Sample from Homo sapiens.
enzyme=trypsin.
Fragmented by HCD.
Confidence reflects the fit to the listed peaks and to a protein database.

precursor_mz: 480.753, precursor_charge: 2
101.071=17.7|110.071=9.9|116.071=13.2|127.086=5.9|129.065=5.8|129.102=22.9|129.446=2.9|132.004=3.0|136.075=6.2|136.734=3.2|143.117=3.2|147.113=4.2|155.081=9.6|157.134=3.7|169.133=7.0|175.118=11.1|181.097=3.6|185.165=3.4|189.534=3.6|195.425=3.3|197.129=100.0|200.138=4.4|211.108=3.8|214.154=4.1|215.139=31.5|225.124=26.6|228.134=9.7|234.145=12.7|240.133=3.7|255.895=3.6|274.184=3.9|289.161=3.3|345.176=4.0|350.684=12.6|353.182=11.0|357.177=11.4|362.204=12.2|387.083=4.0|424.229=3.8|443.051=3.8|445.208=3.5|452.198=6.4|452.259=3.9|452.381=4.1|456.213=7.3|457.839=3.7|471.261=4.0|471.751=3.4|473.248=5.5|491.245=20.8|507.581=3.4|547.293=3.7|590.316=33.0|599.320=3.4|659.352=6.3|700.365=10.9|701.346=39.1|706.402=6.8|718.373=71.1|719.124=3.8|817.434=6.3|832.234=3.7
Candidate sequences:
  (ac)-TVQVEQSK [0.99]
Monoisotopic mass: 959.4924 Da
Share of listed intensity explained: 57%
Protein match: Septin-7 (SEPTIN7, Q16181)
Position in protein: 90-97
Taxon: Homo sapiens
Labelled peaks: 147.113 (y1), 234.145 (y2), 362.204 (y3), 491.245 (y4), 590.316 (y5), 718.373 (y6), 817.434 (y7), 129.102 (y1-H2O), 345.176 (y3-NH3), 700.365 (y6-H2O), 701.346 (y6-NH3), 350.684 (y6-H2O++), 225.124 (b2-H2O), 353.182 (b3-H2O), 116.071 (a1), 215.139 (a2), 471.751 (p-H2O++), 200.138 (int VQ-CO), 228.134 (int VQ), 357.177 (int QVE), 101.071 (imm. Q)